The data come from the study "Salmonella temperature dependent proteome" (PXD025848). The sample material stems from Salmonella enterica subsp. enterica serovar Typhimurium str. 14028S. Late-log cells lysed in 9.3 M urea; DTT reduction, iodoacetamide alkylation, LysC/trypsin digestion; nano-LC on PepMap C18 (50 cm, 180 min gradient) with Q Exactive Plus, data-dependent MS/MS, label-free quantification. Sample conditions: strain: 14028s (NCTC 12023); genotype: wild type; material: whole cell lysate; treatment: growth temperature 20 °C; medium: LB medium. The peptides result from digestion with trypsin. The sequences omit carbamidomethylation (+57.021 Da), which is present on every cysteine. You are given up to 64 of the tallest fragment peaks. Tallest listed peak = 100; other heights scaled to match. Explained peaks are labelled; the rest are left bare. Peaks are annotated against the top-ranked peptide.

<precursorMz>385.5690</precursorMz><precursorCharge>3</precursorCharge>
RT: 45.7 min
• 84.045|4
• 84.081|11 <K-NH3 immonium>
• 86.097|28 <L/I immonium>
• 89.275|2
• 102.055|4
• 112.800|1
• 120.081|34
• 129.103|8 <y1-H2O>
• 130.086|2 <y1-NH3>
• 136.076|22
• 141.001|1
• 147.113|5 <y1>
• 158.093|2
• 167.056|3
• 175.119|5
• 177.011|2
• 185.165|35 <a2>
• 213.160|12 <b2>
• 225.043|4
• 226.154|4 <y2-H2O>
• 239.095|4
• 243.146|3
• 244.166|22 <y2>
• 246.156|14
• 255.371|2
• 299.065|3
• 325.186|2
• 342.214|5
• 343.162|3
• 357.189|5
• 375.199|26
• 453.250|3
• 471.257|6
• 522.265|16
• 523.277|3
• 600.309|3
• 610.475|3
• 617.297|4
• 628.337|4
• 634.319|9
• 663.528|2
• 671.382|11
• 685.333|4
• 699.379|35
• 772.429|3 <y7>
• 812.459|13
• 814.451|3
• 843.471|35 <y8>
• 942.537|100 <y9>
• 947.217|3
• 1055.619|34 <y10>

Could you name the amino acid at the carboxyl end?
Lysine, K.

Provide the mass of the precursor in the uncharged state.
1153.685 Da, from (m/z − 1.00728) × 3.

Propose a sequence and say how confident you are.
VLVADRVSAPK (99%)
Likely co-fragmented peptide: KNVEYFEAR [z=3] - y1 175.119, b2 243.146, y2 246.156, b3 342.214, y3 375.199, b4 471.257, y4 522.265, b5 634.319, y5 685.333